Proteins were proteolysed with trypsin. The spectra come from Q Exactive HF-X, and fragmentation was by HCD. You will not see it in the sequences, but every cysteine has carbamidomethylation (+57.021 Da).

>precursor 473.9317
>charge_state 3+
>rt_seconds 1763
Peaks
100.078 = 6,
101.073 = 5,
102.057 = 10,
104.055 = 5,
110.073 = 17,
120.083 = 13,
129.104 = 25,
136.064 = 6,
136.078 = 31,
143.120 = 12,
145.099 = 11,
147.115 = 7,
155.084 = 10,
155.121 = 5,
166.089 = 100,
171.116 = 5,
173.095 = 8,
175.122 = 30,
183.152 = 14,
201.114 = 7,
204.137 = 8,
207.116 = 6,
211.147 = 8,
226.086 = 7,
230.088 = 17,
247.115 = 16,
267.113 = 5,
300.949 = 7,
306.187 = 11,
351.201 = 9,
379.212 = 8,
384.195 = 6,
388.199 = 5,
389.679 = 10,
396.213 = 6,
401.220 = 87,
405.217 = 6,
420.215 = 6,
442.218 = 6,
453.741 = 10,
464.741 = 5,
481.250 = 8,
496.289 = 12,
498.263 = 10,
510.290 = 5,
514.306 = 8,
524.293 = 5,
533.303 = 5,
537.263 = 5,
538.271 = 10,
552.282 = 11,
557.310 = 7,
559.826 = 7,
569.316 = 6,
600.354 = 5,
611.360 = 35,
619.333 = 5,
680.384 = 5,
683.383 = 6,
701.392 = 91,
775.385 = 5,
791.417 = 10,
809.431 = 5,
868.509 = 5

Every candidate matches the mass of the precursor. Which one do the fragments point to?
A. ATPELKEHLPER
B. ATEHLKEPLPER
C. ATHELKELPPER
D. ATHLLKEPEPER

Choice B, ATEHLKEPLPER.

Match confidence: 99%
Peak identities: 175.122 [y1], 401.220 [y3], 201.114 [y3(2+)], 514.306 [y4], 611.360 [y5], 306.187 [y5(2+)], 868.509 [y7], 559.826 [y9(2+)], 173.095 [b2], 552.282 [b5], 680.384 [b6], 809.431 [b7], 405.217 [b7(2+)], 453.741 [b8(2+)], 510.290 [b9(2+)], 384.195 [y3-NH3], 155.084 [b2-H2O], 791.417 [b7-H2O], 396.213 [b7-H2O(2+)], 145.099 [a2], 524.293 [a5], 481.250 [internal TEHL], 102.057 [Imm-E], 110.073 [Imm-H]